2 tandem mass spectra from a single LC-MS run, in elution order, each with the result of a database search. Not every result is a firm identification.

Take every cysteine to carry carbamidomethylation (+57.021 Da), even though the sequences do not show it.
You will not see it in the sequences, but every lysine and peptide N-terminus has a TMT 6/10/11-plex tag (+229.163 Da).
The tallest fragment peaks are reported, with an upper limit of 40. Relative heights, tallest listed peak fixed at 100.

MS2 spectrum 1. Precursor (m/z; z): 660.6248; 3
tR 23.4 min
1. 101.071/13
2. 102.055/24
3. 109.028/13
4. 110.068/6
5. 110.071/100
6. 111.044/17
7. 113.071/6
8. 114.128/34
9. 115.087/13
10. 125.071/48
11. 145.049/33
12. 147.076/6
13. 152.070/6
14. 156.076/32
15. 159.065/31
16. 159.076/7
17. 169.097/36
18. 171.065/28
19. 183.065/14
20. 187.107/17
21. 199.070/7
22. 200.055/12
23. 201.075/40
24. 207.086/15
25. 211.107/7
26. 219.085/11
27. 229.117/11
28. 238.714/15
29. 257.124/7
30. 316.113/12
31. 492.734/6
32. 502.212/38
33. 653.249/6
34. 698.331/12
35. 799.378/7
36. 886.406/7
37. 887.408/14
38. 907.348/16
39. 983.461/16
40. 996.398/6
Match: unknown

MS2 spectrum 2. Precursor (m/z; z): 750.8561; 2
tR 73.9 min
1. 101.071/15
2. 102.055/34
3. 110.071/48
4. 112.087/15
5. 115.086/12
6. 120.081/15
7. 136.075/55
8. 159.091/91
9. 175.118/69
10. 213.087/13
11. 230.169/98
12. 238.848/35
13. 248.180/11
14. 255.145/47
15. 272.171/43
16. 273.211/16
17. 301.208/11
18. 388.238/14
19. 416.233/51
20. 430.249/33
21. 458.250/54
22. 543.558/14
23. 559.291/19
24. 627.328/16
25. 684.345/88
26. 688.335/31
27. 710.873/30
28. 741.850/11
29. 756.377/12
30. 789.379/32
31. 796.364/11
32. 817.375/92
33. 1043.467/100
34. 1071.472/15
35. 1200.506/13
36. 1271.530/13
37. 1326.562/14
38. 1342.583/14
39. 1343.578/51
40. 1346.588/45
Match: AEEEEPEWPR [98%]
Chemical formula: C63[13C]4H98N15[15N]O23 | Cleavages seen: 8 of 9 | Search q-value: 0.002 | Source protein: Rab effector MyRIP (Myrip, Q8K3I4)
Peaks accounted for: 175.118: y1; 272.171: y2; 458.250: y3; 684.345: y5; 1071.472: y8; 1200.506: y9; 301.208: b1; 430.249: b2; 559.291: b3; 688.335: b4; 817.375: b5; 1043.467: b7; 255.145: y2-NH3; 796.364: y6-NH3; 273.211: a1; 789.379: a5; 741.850: prec-H2O++; 102.055: immonium E; 112.087: immonium R-NH3; 159.091: immonium W; 230.169: intact tag

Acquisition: Sample: Mus musculus. Conditions of this sample: method: TMT labelled, phosphopeptide enrichment, LC-MS/MS; extract: phosphotyrosine enrichment. Proteins were digested with trypsin. Fragmented by HCD.